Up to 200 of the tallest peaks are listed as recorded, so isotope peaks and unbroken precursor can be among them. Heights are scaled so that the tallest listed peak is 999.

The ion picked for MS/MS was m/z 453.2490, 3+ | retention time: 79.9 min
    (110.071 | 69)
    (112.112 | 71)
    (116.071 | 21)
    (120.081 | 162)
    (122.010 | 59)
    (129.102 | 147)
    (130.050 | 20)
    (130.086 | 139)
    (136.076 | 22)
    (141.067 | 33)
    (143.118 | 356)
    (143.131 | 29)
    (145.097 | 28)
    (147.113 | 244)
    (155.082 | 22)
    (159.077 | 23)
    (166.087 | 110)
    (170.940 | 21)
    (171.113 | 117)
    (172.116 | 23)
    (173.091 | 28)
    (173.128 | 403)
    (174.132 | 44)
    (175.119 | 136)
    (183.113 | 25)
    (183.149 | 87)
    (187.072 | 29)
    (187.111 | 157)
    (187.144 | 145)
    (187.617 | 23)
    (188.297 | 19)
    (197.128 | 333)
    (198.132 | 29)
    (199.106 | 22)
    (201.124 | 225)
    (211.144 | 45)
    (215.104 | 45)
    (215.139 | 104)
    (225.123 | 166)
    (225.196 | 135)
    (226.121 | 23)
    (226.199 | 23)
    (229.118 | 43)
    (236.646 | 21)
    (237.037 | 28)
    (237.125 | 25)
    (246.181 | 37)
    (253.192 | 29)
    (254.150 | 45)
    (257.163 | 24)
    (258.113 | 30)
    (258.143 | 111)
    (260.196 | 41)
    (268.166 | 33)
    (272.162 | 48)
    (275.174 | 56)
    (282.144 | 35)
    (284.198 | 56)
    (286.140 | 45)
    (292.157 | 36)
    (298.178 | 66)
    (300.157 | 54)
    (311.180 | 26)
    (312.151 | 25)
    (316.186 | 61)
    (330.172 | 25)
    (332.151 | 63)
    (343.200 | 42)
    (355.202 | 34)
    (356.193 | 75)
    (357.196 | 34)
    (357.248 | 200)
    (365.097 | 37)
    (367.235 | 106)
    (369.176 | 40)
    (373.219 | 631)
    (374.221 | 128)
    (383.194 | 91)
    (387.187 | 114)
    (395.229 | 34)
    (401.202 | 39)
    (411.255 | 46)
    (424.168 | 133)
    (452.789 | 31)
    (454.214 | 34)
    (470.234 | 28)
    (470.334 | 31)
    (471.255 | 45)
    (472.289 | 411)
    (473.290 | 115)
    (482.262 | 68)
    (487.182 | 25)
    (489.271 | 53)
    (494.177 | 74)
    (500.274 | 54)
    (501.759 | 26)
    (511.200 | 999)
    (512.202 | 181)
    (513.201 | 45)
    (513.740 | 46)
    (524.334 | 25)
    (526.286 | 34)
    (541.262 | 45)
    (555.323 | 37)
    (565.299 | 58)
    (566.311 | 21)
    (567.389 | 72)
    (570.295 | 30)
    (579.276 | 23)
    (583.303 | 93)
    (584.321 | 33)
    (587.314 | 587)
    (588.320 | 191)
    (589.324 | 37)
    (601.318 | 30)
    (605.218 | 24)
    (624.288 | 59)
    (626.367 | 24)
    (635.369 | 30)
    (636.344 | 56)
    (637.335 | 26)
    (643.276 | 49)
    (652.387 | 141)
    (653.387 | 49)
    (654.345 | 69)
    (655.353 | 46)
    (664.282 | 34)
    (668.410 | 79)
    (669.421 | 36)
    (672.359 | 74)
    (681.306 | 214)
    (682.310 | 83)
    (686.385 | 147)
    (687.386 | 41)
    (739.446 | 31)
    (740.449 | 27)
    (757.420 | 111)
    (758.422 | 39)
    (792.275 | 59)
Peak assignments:
  175.119 y1
  373.219 y3
  187.111 y3^2
  472.289 y4
  236.646 y4^2
  587.314 y5
  686.385 y6
  757.420 y7
  201.124 b2
  272.162 b3
  387.187 b4
  500.274 b5
  601.318 b6
  672.359 b7
  356.193 y3-NH3
  570.295 y5-NH3
  183.113 b2-H2O
  254.150 b3-H2O
  369.176 b4-H2O
  482.262 b5-H2O
  583.303 b6-H2O
  654.345 b7-H2O
  173.128 a2
  286.140 internal AVD
  298.178 internal VPT
  300.157 internal LAD
  401.202 internal ADLT
  174.132 a2 isotope
  357.196 y3-NH3 isotope
  374.221 y3 isotope
  473.290 y4 isotope
  588.320 y5 isotope
  589.324 y5 2nd isotope
  655.353 b7-H2O isotope
  687.386 y6 isotope
  758.422 y7 isotope
Leading candidate: SLADLTAVDVPTR
Est. probability: 99%
Precursor error: +0.2 ppm; Matched intensity: 37%; Backbone bonds with an ion: 10 of 12; Observed mass: 1356.725 Da; Residues whose order the peaks leave open: S1-L2, P11-T12

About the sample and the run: Taxonomy: Rattus norvegicus. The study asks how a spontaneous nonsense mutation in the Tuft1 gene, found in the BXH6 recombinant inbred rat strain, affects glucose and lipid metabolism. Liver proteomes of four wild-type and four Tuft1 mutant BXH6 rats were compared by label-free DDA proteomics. Sample details: strain: BXH6 recombinant inbred; material: liver; genotype: Tuft1 nonsense mutant. Digested with trypsin. Spectra were acquired by HCD fragmentation; the instrument was Orbitrap Exploris 480.